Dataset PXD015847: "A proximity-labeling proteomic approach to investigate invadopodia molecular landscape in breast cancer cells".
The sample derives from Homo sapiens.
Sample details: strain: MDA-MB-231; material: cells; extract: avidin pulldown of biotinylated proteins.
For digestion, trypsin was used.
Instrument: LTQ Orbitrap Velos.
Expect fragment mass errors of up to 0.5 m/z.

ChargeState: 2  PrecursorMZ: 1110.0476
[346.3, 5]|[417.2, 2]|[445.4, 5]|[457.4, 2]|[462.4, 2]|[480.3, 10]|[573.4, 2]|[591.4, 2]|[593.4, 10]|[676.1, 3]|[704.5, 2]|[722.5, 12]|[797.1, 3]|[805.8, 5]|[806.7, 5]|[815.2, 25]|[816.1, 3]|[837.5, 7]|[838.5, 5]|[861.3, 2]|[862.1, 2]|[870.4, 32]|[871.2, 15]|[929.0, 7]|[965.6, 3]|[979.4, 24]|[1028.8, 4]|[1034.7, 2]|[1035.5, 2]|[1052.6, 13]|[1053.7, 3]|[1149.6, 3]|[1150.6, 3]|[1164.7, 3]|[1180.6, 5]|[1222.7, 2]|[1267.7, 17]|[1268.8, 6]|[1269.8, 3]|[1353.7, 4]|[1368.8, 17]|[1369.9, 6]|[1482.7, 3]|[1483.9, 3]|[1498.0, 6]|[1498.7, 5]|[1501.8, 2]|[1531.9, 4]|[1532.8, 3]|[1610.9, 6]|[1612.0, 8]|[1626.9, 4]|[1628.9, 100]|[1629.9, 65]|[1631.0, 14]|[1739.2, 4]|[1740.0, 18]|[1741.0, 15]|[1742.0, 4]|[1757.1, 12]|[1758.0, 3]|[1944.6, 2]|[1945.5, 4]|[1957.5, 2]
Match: YVTVQPYTSQSKDEIGFEK
Confidence in the match: almost certain
PTMs: none
Elemental formula: C100H151N23O34
Calculated monoisotopic mass: 2218.0794 Da
Precursor error: +0.6 ppm
Explained intensity: 75%
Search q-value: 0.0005
Observed mass: 2218.081 Da
Order taken from the database: Y1-V2, T3-Q5, G16-K19
Peaks accounted for:
b3-H2O+	346.3
b4-H2O+	445.4
y4-H2O+	462.4
y4+	480.3
b5-H2O+	573.4
b5+	591.4
y5+	593.4
y6-H2O+	704.5
y6+	722.5
y14++	815.2
y7+	837.5
b15++ or y15-H2O++	870.4
y8+	965.6
y17++	979.4
y9-H2O+	1034.7
y9-NH3+	1035.5
y9+	1052.6
y9+ isotope	1053.7
b10-H2O+	1149.6
b10-NH3+	1150.6
y10+	1180.6
y11+	1267.7
y11+ isotope	1268.8
y12+	1368.8
y12+ isotope	1369.9
y13+	1531.9
y13+ isotope	1532.8
y14-H2O+	1610.9
b14+	1626.9
y14+	1628.9
y14+ isotope	1629.9
b15+	1740.0
b15+ isotope	1741.0